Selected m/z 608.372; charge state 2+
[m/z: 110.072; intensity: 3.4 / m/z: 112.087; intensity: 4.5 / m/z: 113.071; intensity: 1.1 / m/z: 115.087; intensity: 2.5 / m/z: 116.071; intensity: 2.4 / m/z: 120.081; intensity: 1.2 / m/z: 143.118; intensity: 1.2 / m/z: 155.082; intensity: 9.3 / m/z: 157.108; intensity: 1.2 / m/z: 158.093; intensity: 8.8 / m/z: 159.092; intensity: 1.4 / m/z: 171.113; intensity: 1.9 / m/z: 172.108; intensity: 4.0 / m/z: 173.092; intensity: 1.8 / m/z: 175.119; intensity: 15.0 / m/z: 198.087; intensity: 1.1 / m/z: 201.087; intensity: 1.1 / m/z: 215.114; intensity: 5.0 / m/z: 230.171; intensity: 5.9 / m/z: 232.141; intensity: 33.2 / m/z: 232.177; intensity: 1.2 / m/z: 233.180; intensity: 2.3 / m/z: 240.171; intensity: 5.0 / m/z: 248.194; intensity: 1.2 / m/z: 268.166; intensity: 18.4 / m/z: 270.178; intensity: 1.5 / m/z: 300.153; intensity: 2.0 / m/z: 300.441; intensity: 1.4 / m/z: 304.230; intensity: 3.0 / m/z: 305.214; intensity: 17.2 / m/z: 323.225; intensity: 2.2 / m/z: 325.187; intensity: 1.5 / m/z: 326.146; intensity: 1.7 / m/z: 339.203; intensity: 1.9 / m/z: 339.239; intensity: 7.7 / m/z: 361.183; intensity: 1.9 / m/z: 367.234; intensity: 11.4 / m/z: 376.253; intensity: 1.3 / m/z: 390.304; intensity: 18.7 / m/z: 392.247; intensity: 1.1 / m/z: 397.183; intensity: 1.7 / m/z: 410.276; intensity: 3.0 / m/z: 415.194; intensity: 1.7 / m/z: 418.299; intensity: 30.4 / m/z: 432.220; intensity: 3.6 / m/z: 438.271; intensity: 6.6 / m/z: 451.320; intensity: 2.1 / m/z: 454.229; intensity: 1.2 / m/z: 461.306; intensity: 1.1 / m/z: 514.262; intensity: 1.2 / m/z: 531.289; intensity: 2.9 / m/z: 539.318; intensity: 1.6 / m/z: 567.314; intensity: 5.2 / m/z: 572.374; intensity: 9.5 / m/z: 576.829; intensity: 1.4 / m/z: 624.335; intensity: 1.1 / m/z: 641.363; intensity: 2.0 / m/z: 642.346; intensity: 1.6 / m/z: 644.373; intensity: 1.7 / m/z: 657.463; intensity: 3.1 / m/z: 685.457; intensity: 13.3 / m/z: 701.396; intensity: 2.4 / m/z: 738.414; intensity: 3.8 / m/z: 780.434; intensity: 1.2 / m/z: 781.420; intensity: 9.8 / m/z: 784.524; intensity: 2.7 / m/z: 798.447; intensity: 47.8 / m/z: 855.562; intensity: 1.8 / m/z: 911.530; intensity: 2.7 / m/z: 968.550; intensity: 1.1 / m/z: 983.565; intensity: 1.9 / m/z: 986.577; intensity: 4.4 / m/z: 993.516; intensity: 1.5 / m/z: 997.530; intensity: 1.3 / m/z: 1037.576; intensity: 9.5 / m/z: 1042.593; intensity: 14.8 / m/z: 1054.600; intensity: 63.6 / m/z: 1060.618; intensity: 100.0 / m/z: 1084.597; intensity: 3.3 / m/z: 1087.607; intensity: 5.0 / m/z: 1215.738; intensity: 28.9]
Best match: [+304.2071]-LPGIVAEGR, 0.99
Elemental formula: C48[13C]7H95N13[15N]2O15; Monoisotopic mass: 1214.7308 Da; Intensity explained: 51%; Observed mass: 1214.729 Da
Identified fragments: y1 = 175.119 | y2 = 232.141 | y3 = 361.183 | y4 = 432.220 | y5 = 531.289 | y6 = 644.373 | y7 = 701.396 | y8 = 798.447 | b1 = 418.299 | b3 = 572.374 | b4 = 685.457 | b5 = 784.524 | b6 = 855.562 | y1-H2O = 157.108 | y1-NH3 = 158.093 | y2-NH3 = 215.114 | y4-NH3 = 415.194 | y5-NH3 = 514.262 | y8-H2O = 780.434 | y8-NH3 = 781.420 | a1 = 390.304 | a4 = 657.463 | prec = 1215.738 | PGI internal = 268.166 | VAE internal = 300.153 | PGIV internal = 367.234 | PGIVA internal = 438.271 | PGIVAE internal = 567.314 | immonium R-NH3 = 112.087 | tag ion = 305.214

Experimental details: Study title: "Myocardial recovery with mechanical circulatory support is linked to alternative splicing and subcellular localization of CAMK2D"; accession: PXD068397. The biological material was derived from Homo sapiens. Enzyme used for proteolysis: trypsin. Data were collected on Q Exactive HF-X. The peak lists were processed by MaxQuant, which moves fragments of known charge to their 1+ m/z.